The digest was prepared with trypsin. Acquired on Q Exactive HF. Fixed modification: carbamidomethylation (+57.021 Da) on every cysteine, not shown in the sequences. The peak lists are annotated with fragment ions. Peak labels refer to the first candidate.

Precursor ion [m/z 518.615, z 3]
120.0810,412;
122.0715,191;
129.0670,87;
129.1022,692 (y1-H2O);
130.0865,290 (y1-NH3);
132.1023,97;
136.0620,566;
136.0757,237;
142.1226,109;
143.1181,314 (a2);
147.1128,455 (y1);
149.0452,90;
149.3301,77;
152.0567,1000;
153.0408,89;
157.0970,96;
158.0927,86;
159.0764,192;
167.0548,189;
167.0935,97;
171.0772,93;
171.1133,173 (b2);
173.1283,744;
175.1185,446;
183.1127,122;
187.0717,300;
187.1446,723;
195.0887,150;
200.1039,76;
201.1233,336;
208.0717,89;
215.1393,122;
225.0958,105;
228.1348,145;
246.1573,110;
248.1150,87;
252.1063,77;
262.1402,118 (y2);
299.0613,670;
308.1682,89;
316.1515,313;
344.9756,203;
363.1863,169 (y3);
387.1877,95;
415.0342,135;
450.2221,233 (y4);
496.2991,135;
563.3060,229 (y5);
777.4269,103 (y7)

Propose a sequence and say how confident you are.
  VAQAGHNVTIISTDK [almost certain, 99%]